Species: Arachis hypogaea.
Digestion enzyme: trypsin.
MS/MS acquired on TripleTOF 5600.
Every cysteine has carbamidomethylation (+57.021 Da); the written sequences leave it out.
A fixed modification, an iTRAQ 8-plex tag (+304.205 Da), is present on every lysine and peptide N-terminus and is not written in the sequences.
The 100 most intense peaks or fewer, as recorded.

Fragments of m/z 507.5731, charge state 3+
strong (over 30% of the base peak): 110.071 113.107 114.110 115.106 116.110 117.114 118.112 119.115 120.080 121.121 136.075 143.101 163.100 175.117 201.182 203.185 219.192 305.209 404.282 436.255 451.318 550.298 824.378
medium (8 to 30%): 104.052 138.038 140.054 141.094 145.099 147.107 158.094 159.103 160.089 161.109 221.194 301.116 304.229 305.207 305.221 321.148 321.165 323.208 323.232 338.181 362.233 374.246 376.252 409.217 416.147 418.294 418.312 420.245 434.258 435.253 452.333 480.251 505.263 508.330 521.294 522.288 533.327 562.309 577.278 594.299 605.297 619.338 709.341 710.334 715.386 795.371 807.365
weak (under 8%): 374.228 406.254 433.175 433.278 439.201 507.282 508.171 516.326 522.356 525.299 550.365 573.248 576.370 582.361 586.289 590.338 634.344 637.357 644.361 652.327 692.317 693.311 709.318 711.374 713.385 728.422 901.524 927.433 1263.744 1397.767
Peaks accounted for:
175.117 y1
338.181 y2
409.217 y3
480.251 y4
594.299 y5
709.318 y6
436.255 b1
550.298 b2
927.433 b5
158.094 y1-17
321.148 y2-17
577.278 y5-17
795.371 b4-17
104.052 immonium M
136.075 immonium Y
305.209 intact tag
113.107 tag reporter
114.110 tag reporter
115.106 tag reporter
116.110 tag reporter
117.114 tag reporter
118.112 tag reporter
119.115 tag reporter
121.121 tag reporter
Best match: MNFDDNAAYR, probability 99%
PTMs: only the fixed ones | Molecular formula: C58[13C]7H97N18[15N]O21S | Monoisotopic mass: 1519.7032 Da | Bond coverage: 8 of 9 | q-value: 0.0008 | Measured neutral mass: 1519.697 Da